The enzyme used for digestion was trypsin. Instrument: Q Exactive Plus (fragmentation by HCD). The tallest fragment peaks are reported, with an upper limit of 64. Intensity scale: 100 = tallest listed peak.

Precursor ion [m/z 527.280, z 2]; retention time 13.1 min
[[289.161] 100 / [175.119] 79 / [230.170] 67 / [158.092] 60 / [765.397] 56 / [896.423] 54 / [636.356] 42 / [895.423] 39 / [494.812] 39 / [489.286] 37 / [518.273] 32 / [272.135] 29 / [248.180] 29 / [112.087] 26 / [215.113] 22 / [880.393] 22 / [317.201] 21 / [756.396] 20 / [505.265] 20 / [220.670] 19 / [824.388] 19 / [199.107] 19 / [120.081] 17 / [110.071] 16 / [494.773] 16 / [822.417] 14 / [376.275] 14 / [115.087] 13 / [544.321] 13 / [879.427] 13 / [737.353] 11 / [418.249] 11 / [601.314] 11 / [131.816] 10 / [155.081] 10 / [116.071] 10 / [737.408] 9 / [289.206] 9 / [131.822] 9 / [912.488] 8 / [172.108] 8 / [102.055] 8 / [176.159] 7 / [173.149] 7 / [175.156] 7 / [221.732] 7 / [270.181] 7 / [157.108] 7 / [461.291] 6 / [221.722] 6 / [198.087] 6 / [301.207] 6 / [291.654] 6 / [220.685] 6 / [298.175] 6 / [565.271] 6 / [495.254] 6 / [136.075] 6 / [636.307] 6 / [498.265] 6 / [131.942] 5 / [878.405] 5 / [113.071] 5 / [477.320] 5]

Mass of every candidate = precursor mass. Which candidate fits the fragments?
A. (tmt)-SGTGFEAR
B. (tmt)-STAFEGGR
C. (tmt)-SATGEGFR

The answer is B.

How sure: near certain
Assignments:
y1: 175.12
y3: 289.16
y5: 565.27
y6: 636.31
y7: 737.35
b1: 317.20
b2: 418.25
b3: 489.29
b4: 636.36
b5: 765.40
b6: 822.42
y1-H2O: 157.11
y1-NH3: 158.09
y2-NH3: 215.11
y3-NH3: 272.14
a1: 289.21
a3: 461.29
precursor-H2O++: 518.27
immonium E: 102.06
immonium R-NH3: 112.09
immonium F: 120.08
cleaved tag: 230.17